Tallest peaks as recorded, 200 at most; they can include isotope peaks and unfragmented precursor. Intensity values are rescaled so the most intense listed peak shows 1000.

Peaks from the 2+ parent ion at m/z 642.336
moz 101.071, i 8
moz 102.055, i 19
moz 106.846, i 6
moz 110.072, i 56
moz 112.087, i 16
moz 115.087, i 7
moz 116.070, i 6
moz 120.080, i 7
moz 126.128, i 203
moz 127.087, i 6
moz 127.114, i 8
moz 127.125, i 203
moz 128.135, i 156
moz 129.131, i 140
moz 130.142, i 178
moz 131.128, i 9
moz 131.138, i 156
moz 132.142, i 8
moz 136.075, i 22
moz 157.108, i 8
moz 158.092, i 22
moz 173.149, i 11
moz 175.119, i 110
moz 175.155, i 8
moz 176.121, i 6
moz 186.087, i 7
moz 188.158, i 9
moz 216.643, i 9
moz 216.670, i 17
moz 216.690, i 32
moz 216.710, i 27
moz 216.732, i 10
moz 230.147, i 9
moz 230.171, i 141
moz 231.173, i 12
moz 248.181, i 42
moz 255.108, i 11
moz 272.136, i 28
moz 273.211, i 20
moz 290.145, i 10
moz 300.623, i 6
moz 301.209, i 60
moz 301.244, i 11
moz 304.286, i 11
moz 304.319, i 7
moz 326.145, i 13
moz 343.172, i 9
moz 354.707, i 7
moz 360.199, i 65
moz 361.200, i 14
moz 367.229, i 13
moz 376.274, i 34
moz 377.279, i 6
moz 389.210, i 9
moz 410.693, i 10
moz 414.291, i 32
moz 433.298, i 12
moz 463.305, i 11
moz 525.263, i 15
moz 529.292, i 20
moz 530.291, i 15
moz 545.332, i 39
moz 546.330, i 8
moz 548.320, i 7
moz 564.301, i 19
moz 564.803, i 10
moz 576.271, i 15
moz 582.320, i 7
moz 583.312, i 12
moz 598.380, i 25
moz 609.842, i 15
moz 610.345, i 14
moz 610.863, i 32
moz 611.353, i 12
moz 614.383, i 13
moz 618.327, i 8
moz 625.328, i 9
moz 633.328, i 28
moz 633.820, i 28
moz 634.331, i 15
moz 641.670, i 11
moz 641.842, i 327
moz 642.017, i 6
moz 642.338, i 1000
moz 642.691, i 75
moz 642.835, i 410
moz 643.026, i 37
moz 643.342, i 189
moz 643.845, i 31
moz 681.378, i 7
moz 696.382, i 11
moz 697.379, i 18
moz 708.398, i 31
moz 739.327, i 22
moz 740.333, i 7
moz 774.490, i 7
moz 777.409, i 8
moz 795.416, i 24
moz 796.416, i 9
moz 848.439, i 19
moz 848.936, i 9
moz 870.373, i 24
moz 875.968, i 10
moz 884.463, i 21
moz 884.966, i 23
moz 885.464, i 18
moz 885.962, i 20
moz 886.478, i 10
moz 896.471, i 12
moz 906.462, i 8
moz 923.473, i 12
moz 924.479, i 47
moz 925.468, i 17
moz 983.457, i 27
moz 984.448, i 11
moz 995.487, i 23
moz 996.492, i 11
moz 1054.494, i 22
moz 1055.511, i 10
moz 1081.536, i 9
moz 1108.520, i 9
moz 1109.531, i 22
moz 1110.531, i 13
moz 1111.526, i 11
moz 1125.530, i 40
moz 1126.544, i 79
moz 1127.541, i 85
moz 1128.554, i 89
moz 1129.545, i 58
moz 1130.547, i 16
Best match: (+229.16)-ALMYSEANR
Confidence: 99%
Formula: C52[13C]4H91N14[15N]O17S | Calculated mass: 1282.6543 Da | Bond coverage: 8 of 8 | From protein: Dual E2 ubiquitin-conjugating enzyme/E3 ubiquitin-protein ligase BIRC6 (Birc6, A0A0G2JZ53) | Protein positions: 341-349 | Organism: Rattus norvegicus
Peak labels: immonium E (102.055), immonium R-17 (112.087), tag reporter (126.128), tag reporter (127.125), tag reporter (128.135), tag reporter (129.131), tag reporter (130.142), tag reporter (131.138), tag reporter iso1 (132.142), immonium Y (136.075), y1-18 (157.108), y1-17 (158.092), y1 (175.119), y1 iso1 (176.121), tag ion (230.171), tag ion iso1 (231.173), y2-17 (272.136), a1 (273.211), b1 (301.209), y3-17 (343.172), y3 (360.199), y3 iso1 (361.200), b2 (414.291), b3 (545.332), y5 (576.271), prec-18^2 (633.328), prec-17^2 (633.820), b4 (708.398), y6 (739.327), y6 iso1 (740.333), b5-18 (777.409), b5 (795.416), b5 iso1 (796.416), y7 (870.373), a6 (896.471), b6-18 (906.462), b6 (924.479), y8 (983.457), b7 (995.487), b7 iso1 (996.492), b8 (1109.531), b8 iso1 (1110.531), b8 iso2 (1111.526)

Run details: Sample: Rattus norvegicus. Sample details: material: adenohypophysis; multiplexed conditions: negative control and GnRH (gonadorelin) treated. The sample was digested using trypsin. Tandem mass spectra were obtained on Q Exactive HF by means of HCD fragmentation.